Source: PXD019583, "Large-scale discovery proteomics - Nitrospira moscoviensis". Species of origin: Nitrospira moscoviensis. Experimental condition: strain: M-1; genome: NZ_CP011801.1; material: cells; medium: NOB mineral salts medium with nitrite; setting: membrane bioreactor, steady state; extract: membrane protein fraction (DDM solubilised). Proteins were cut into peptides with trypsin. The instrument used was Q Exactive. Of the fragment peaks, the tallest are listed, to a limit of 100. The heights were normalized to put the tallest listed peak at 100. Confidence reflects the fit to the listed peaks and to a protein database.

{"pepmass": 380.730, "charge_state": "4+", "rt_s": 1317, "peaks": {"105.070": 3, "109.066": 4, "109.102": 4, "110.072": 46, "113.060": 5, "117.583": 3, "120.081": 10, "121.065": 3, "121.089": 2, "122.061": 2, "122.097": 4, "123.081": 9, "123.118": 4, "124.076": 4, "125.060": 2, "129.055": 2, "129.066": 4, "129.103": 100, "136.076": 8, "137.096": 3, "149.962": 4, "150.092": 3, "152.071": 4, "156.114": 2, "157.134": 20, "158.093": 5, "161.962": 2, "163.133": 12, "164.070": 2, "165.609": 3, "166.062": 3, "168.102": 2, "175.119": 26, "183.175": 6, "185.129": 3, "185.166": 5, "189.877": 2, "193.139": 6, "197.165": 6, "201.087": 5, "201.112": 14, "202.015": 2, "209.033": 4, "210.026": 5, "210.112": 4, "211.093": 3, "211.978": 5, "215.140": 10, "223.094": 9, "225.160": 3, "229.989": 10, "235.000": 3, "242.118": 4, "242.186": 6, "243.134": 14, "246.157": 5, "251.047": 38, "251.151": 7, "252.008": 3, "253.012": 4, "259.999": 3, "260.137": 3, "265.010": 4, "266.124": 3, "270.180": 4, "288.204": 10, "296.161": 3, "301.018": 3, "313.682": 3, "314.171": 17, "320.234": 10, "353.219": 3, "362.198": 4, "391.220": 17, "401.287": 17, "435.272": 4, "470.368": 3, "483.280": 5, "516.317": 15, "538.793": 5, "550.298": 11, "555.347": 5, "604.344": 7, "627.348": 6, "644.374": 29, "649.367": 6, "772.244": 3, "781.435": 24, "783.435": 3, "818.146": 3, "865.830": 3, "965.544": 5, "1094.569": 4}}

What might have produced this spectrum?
{"ALKLEAIHQDLLR": "99%"}

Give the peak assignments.
imm. H 110.07, y5 644.37, y1 175.12, y6 781.44, a2 157.13, y6^2 391.22, LEA internal 314.17, y3 401.29, y4 516.32, y2 288.20, y10^2 604.34, y5-NH3 627.35, y9-H2O^2 538.79, y8^2 483.28, b5 555.35, y1-NH3 158.09, y5-H2O^2 313.68, b2 185.13, LEA-H2O internal 296.16

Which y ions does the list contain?
y1, y2, y3, y4, y5, y6, y8 and y10.

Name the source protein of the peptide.
RCK C-terminal domain-containing protein (NITMOv2_2059, A0A0K2GBZ5), residues 110 to 122.

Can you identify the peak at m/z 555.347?
Ion b5 is the peak at m/z 555.347: the first 5 residues (ALKLE), charge 1+.